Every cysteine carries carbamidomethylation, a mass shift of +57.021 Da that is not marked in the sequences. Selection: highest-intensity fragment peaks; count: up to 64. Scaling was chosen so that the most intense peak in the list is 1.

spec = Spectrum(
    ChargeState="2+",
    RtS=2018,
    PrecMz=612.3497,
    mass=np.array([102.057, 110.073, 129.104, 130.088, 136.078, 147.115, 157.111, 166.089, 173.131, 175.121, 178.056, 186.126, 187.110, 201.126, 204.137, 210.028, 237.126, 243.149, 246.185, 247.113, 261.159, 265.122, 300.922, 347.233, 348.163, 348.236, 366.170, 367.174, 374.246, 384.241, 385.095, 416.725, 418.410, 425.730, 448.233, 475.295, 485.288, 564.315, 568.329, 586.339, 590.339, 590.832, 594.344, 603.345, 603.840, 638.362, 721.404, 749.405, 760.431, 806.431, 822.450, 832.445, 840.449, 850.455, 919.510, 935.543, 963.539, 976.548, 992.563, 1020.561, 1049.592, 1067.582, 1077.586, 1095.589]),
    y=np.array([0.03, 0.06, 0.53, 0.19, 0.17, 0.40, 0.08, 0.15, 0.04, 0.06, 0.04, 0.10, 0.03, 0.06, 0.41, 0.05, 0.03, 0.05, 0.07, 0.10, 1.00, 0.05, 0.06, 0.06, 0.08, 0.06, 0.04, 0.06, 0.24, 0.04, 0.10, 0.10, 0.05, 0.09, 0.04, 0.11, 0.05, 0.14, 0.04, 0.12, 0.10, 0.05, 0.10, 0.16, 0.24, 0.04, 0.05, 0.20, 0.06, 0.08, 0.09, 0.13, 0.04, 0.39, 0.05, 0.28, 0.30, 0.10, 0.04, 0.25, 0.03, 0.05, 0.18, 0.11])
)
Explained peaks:
| m/z | ion |
|---|---|
| 147.115 | y1 +K |
| 204.137 | y2 +G |
| 261.159 | y3 +G |
| 374.246 | y4 +I |
| 475.295 | y5 +T |
| 638.362 | y6 +Y |
| 1067.582 | y10 |
| 384.241 | b3 +RNI |
| 485.288 | b4 +T |
| 586.339 | b5 +T |
| 749.405 | b6 +Y |
| 850.455 | b7 +T |
| 425.730 | b7++ |
| 963.539 | b8 +I |
| 1020.561 | b9 +G |
| 1077.586 | b10 +G |
| 129.104 | y1-H2O |
| 130.088 | y1-NH3 |
| 186.126 | y2-H2O |
| 187.110 | y2-NH3 |
| 243.149 | y3-H2O |
| 721.404 | y7-H2O |
| 822.450 | y8-H2O |
| 568.329 | b5-H2O |
| 832.445 | b7-H2O |
| 416.725 | b7-H2O++ |
| 935.543 | a8 |
| 992.563 | a9 |
| 1049.592 | a10 |
| 603.345 | prec-H2O++ |
| 603.840 | prec-NH3++ |
| 237.126 | internal TY-CO |
| 247.113 | internal TY-H2O |
| 265.122 | internal TY |
| 348.163 | internal TTY-H2O |
| 366.170 | internal TTY |
| 136.078 | imm. Y |
Top hit: RNITTYTIGGK
Confidence: 0.99
PTMs: none
Formula: C53H90N16O17
Monoisotopic mass: 1222.6670 Da
Precursor error: +14.6 ppm
Share of listed intensity explained: 77%
Bonds covered: 9 of 10
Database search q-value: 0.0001
From protein: DeoR/GlpR transcriptional regulator (fruR, A0A1D2KVH2)
Location: 132-142

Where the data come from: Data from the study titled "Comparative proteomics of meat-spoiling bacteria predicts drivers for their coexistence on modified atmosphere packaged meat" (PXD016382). The sample: material: bacterial cells; medium: meat simulation medium; time: exponential growth phase. The protein sample was treated with trypsin for digestion. Run on Q Exactive HF-X, fragmented with HCD.